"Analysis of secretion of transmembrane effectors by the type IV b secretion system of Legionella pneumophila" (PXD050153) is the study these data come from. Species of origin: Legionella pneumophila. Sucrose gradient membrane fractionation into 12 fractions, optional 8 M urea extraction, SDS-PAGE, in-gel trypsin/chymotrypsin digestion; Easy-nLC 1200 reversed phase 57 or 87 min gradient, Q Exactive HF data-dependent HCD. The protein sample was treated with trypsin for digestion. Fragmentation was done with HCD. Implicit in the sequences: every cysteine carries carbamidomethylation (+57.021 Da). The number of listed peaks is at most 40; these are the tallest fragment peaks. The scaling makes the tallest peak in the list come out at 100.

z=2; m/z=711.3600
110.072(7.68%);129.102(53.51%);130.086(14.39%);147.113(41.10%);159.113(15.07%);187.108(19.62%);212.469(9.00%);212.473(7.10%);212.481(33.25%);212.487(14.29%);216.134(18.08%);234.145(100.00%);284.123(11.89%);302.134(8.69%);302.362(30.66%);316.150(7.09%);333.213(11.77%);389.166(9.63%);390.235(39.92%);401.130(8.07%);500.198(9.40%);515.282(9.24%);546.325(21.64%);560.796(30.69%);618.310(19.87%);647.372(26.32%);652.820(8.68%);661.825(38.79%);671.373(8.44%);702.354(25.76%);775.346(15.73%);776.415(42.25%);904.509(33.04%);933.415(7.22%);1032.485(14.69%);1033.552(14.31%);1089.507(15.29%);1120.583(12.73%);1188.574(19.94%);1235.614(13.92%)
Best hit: VSDSEKETGVGVSK (confidence 0.99)
Mods: none
Explained intensity: 84%
Observed mass: 1420.705 Da
Matched peaks:
y1: 147.113
y2: 234.145
y3: 333.213
y4: 390.235
y6: 546.325
y7: 647.372
y8: 776.415
y9: 904.509
y10: 1033.552
y11: 1120.583
y11^2: 560.796
y12: 1235.614
y12^2: 618.310
y13^2: 661.825
b2: 187.108
b3: 302.134
b4: 389.166
b7: 775.346
b9: 933.415
b10: 1032.485
b11: 1089.507
b12: 1188.574
y1-H2O: 129.102
y1-NH3: 130.086
y2-H2O: 216.134
y13-H2O^2: 652.820
b3-H2O: 284.123
b5-H2O: 500.198
a2: 159.113
prec-H2O^2: 702.354